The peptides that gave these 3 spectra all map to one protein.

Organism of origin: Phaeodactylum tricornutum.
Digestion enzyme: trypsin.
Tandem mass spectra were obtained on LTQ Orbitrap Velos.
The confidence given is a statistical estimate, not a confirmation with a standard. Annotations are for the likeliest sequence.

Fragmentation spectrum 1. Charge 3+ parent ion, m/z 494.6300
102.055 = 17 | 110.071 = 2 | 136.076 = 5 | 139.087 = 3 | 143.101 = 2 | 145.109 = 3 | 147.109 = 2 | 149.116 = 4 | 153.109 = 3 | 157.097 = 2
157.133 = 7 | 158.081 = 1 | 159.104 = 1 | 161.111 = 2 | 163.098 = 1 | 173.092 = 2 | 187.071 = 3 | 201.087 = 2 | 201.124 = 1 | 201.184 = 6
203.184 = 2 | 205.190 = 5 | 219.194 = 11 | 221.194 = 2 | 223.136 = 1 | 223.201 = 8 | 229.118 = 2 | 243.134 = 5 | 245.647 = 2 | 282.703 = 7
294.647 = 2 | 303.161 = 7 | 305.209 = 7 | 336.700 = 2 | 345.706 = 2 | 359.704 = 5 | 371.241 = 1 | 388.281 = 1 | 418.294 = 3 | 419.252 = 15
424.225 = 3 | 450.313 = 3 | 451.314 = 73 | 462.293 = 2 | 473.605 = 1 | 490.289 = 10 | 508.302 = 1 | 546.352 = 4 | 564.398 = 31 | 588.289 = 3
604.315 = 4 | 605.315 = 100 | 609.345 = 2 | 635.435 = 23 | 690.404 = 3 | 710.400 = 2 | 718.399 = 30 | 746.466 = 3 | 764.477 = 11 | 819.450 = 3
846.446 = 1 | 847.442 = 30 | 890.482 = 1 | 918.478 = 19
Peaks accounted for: y1+ +K[+304.2054] = 451.31 | y2+ +L = 564.40 | y2++ = 282.70 | y3+ +A = 635.44 | y4+ +E = 764.48 | b1+ +[+304.2054]-N = 419.25 | b2+ +A = 490.29 | b3+ +D = 605.32 | b4+ +I = 718.40 | b5+ +E = 847.44 | b6+ +A = 918.48 | y4-H2O+ = 746.47 | b3-NH3+ = 588.29 | a2+ = 462.29 | a4+ = 690.40 | a5+ = 819.45 | a6+ = 890.48 | internal EA-CO = 173.09 | internal AD = 187.07 | internal EA = 201.09 | internal DI-CO = 201.12 | internal DI = 229.12 | internal IE = 243.13 | Imm-E = 102.06 | tag ion = 305.21
Candidates, best first:
  [+304.2054]-NADIEALK[+304.2054] (prob. 0.99)

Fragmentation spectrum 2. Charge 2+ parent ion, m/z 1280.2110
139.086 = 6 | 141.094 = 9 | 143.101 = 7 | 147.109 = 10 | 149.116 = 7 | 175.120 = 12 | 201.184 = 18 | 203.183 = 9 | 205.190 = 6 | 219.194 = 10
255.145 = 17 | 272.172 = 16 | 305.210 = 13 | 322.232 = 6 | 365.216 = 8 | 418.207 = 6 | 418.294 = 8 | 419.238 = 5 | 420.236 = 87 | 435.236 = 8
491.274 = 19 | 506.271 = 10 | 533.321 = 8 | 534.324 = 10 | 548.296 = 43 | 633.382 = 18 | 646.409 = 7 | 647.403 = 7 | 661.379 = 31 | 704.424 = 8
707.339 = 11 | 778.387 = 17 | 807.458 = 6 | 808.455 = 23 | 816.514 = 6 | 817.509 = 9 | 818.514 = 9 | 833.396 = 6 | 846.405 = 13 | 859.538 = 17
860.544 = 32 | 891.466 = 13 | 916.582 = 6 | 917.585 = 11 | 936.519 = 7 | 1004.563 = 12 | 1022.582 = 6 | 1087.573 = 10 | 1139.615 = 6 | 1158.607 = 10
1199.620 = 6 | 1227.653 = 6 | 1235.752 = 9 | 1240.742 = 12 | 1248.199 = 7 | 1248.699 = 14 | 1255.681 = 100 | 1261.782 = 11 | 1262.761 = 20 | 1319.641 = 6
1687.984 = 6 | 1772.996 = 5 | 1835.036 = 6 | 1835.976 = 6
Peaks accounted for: y1+ +R = 175.12 | y2+ +P = 272.17 | y3+ +Y = 435.24 | y4+ +A = 506.27 | y7+ +GGS = 707.34 | y8+ +A = 778.39 | y9+ +I = 891.47 | y10+ +I = 1004.56 | b1+ +[+304.2054]-D = 420.24 | b2+ +A = 491.27 | b3+ +G = 548.30 | b4+ +L = 661.38 | b5+ +F = 808.46 | b6+ +K[+304.2054] = 1240.74 | y2-NH3+ = 255.15 | y3-NH3+ = 418.21 | y13-CH4SO+ = 1255.68 | y14-CH4SO+ = 1687.98 | b12-H2O+ = 1835.04 | a4+ = 633.38 | tag ion = 305.21
Candidates, best first:
  [+304.2054]-DAGLFK[+304.2054]PAM[+15.9949]IIAGGSAYPR (prob. 0.99)

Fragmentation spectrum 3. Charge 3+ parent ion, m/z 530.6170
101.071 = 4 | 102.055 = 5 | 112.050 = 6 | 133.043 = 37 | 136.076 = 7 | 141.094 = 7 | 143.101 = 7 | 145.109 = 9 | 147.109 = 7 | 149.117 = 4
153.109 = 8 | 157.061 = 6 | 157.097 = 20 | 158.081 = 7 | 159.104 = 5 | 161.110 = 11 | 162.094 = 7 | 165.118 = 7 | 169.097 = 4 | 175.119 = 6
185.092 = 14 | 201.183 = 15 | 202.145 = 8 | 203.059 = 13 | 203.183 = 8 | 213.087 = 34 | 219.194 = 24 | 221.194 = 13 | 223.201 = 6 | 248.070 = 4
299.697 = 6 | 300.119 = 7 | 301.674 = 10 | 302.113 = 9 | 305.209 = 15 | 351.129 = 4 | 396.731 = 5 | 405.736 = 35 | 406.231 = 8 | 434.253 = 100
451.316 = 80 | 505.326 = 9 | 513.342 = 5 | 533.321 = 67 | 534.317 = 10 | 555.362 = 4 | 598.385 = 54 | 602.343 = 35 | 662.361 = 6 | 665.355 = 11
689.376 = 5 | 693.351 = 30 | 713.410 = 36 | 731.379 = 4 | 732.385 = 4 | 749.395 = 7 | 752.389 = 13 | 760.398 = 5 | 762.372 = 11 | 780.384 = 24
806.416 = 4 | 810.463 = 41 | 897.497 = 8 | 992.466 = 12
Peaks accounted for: y1+ +K[+304.2054] = 451.32 | y2+ +F = 598.39 | y2++ = 299.70 | y3+ +D = 713.41 | y4+ +P = 810.46 | y4++ = 405.74 | y5+ +S = 897.50 | b1+ +[+304.2054]-E = 434.25 | b2+ +V = 533.32 | b3+ +C[+57.0215] = 693.35 | b4+ +S = 780.38 | b6+ +PD = 992.47 | y4-H2O++ = 396.73 | b4-H2O+ = 762.37 | a2+ = 505.33 | a3+ = 665.36 | a4+ = 752.39 | internal SP-CO = 157.10 | internal SP = 185.09 | internal PD = 213.09 | internal C[+57.0215]S = 248.07 | internal SPD = 300.12 | Imm-E = 102.06 | Imm-C(cam) = 133.04 | tag ion = 305.21
Candidates, best first:
  [+304.2054]-EVC[+57.0215]SPDFK[+304.2054] (prob. 0.99)

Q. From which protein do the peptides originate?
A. Serine hydroxymethyltransferase (PTTT1_LOCUS44092, A0A8J9TKJ8).

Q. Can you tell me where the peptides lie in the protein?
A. DAGLFKPAMIIAGGSAYPR (177-195), EVCSPDFK (294-301), NADIEALK (429-436).

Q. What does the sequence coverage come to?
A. 8% of the protein: 35 of 466 residues.